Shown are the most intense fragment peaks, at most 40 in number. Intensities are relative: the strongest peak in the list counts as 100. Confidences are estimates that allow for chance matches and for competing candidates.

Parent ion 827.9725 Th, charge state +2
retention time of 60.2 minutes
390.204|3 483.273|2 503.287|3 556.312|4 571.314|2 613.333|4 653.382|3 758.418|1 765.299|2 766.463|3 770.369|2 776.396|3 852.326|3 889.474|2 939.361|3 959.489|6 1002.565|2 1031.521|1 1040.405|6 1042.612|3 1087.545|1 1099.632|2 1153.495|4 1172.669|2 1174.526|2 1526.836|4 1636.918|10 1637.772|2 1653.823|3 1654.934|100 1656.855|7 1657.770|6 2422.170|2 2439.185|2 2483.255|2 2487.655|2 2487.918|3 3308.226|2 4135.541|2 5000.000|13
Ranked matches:
1. KPWAGILLYGPPGTGK [highly likely]
Molecular formula: C80H123N19O19 | Theoretical neutral mass: 1653.9243 Da | Bonds covered: 7 of 15 | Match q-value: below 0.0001 | Neutral mass: 1653.930 Da
Explained peaks: 483.273 b4, 556.312 y6, 613.333 y7, 653.382 b6, 766.463 b7, 776.396 y8, 889.474 y9, 1002.565 y10, 1042.612 b9, 1099.632 b10, 1172.669 y12, 1526.836 y15, 1654.934 precursor

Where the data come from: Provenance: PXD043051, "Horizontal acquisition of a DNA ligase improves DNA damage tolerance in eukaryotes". This one is from Adineta vaga. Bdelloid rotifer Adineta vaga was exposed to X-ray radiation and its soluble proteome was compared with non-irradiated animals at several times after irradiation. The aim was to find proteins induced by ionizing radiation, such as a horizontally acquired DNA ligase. Sample conditions: material: whole animal soluble protein extract. The enzyme used for digestion was trypsin. Spectra were acquired on timsTOF Pro.